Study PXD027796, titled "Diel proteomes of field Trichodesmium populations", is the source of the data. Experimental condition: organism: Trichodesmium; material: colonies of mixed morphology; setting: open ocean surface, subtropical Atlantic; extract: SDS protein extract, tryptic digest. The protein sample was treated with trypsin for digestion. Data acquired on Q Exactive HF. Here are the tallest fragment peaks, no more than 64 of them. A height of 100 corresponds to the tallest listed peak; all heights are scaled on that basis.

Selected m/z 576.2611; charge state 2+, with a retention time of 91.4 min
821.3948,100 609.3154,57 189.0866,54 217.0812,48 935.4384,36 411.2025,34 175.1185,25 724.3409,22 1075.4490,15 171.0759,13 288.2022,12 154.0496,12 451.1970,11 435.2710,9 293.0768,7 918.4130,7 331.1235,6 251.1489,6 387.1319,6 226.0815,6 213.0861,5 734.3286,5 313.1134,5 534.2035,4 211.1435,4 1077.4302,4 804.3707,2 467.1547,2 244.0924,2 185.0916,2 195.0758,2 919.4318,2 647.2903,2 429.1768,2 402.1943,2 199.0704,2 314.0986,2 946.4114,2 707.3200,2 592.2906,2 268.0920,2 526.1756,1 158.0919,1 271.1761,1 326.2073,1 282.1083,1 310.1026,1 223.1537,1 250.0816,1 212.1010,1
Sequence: SENPDC[Propionamide]FIR [90%]
Modifications: propionamide on C6 | Elemental formula: C48H74N14O17S | Error: -0.1 ppm | Matched intensity: 83% | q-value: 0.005 | Order not shown by the fragments: S1-E2
Explained peaks: y6 at 821.39, y4 at 609.32, a2 at 189.09, b2 at 217.08, y7 at 935.44, y6²⁺ at 411.20, y1 at 175.12, y5 at 724.34, y2 at 288.20, y3 at 435.27, y7-NH3 at 918.41, b3 at 331.12, internal PDC[Propionamide] at 387.13, internal EN-H2O at 226.08, internal PD at 213.09, b3-H2O at 313.11, internal PDC[Propionamide]F at 534.20, y6-NH3 at 804.37, internal EN at 244.09, internal PD-CO at 185.09, y6-H2O²⁺ at 402.19, b2-H2O at 199.07, b3-NH3 at 314.10, y5-NH3 at 707.32, y4-NH3 at 592.29, b5-NH3 at 526.18, y1-NH3 at 158.09, y2-NH3 at 271.18, internal NP at 212.10